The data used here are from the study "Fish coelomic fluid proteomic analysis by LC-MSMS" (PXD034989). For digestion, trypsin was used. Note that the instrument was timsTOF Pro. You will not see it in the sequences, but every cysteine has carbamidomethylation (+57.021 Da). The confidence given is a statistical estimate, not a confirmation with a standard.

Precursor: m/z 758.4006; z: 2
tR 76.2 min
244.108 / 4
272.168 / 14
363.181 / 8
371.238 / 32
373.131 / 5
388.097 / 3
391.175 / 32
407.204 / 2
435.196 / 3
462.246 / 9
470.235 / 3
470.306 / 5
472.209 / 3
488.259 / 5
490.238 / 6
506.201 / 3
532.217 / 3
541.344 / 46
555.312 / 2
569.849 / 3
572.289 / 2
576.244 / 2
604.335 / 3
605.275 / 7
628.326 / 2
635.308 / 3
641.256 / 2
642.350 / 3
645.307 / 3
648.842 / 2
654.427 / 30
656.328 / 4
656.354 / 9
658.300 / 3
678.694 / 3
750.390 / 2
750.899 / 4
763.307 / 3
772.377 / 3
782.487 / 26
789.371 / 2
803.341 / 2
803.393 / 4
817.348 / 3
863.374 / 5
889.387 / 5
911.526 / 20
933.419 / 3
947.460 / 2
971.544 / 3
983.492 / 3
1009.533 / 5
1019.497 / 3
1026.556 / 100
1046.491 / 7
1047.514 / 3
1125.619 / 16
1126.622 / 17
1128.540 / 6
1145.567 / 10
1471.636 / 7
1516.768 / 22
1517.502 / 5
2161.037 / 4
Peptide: FGWVDEQIAVVPR
Est. probability: 99%
Bond coverage: 10 of 12 | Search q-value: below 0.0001 | Observed mass: 1514.787 Da | Residues the ladder does not order: F1-G2, P12-R13
Ions assigned:
244.108 / 4 int GW
272.168 / 14 y2
363.181 / 8 a3
371.238 / 32 y3
373.131 / 5 int DEQ
388.097 / 3 ?
391.175 / 32 b3
407.204 / 2 ?
435.196 / 3 ?
462.246 / 9 a4
470.235 / 3 ?
470.306 / 5 y4
472.209 / 3 ?
488.259 / 5 ?
490.238 / 6 b4
506.201 / 3 ?
532.217 / 3 ?
541.344 / 46 y5
555.312 / 2 ?
569.849 / 3 ?
572.289 / 2 ?
576.244 / 2 ?
604.335 / 3 ?
605.275 / 7 b5
628.326 / 2 ?
635.308 / 3 ?
641.256 / 2 ?
642.350 / 3 ?
645.307 / 3 ?
648.842 / 2 ?
654.427 / 30 y6
656.328 / 4 ?
656.354 / 9 y11(2+)
658.300 / 3 ?
678.694 / 3 ?
750.390 / 2 ?
750.899 / 4 ?
763.307 / 3 ?
772.377 / 3 ?
782.487 / 26 y7
789.371 / 2 ?
803.341 / 2 ?
803.393 / 4 ?
817.348 / 3 ?
863.374 / 5 ?
889.387 / 5 ?
911.526 / 20 y8
933.419 / 3 ?
947.460 / 2 ?
971.544 / 3 ?
983.492 / 3 ?
1009.533 / 5 y9-17
1019.497 / 3 ?
1026.556 / 100 y9
1046.491 / 7 b9
1047.514 / 3 ?
1125.619 / 16 y10
1126.622 / 17 y10+i
1128.540 / 6 b10-17
1145.567 / 10 b10
1471.636 / 7 ?
1516.768 / 22 ?
1517.502 / 5 ?
2161.037 / 4 ?